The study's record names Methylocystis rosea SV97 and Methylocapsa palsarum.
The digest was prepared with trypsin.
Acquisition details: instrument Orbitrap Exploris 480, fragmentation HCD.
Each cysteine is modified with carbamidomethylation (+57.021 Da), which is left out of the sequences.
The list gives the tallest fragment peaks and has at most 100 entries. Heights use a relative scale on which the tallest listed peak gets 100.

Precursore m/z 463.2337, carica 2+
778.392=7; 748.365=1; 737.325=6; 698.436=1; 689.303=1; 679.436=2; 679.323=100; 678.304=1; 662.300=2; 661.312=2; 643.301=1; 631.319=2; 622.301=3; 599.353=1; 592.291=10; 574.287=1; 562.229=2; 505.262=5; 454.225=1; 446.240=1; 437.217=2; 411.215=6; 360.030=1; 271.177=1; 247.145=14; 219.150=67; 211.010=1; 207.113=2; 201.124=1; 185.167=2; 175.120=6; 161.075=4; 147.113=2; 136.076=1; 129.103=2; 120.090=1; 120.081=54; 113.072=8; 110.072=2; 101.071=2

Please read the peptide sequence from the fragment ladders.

Charge 2+ and m/z 463.2337 put the neutral mass of the precursor at 924.453 Da.

The y ladder begins at 19.018 (water plus a proton) and is read from the C-terminus:
y1 175.120: +156.102 = R
y? 505.262: +330.142 = a gap (residues unknown)
y? 592.291: +87.029 = S
y? 679.323: +87.032 = S
y? 778.392: +99.069 = V
The whole peptide (MH+) lies 147.07 above the last y ion, matching F

Reading, N- to C-terminus: FVSS<330.142>R (unresolved stretches are given as masses).

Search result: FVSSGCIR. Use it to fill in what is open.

330.142 Da is GC(+57.02)I, whose residues add up to 330.136.
The peptide's calculated mass is 924.449 Da.

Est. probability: 0.99
Ion assignments:
immonium F	120.081
y1	175.120
a2	219.150
b2	247.145
y2-NH3	271.177
precursor-H2O++	454.225
y4	505.262
y5	592.291
y6-H2O	661.312
y6-NH3	662.300
y6	679.323
y7	778.392